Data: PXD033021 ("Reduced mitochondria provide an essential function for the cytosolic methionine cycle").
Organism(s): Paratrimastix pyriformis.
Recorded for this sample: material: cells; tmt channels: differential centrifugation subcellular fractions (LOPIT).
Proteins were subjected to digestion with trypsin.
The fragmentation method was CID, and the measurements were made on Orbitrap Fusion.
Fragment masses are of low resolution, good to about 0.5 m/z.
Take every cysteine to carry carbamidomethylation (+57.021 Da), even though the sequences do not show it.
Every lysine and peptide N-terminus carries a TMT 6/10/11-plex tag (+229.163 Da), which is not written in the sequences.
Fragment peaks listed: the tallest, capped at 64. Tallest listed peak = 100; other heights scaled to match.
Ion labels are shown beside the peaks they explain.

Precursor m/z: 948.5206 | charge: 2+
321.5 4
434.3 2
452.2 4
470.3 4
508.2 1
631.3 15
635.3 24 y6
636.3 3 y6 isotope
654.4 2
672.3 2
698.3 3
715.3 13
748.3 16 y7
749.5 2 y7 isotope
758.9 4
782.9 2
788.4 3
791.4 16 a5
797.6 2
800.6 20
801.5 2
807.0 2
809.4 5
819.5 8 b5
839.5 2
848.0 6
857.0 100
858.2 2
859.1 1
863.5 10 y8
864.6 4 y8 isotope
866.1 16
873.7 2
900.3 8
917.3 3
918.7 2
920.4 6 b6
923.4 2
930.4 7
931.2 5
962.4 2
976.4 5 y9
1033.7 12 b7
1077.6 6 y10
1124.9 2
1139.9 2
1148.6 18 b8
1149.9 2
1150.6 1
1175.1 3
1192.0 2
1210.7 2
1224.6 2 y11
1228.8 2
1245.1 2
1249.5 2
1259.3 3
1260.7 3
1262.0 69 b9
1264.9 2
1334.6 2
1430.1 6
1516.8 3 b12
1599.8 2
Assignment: LNNTFTLDLPASTLF
Confidence in the match: 99%
Calculated mass: 1895.0243 Da | Precursor mass error: +1.2 ppm | Share of listed intensity explained: 42% | Bond coverage: 7 of 14 | Protein match: Narbonolide/10-deoxymethynolide synthase PikA1 (PAPYR_8948, A0ABQ8U9J5) | Location: 13496-13510 | Organism: Paratrimastix pyriformis | Cleavage: one end was not made by the enzyme